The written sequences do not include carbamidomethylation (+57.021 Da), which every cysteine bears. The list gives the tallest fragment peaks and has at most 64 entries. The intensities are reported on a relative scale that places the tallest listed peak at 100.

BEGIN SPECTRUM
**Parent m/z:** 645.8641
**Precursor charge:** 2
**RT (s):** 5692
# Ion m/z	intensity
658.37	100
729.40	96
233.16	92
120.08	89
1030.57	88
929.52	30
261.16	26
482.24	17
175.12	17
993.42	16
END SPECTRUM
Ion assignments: 120.08 = immonium F, 175.12 = y1, 233.16 = a2, 261.16 = b2, 658.37 = y5, 729.40 = y6, 929.52 = y8, 1030.57 = y9
Candidate peptides:
1. IFTSLAPVWTR (firm, 99%)
Modified residues: none
Molecular formula: C62H95N15O15
Share of listed intensity explained: 94%
Bond coverage: 5 of 10
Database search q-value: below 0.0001
Order taken from the database: I1-F2, S4-L5, P7-T10

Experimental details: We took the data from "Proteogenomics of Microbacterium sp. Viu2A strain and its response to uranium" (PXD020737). The sample originates from Microbacterium sp. The peptides result from digestion with trypsin. What were the spectra measured on? Q Exactive HF.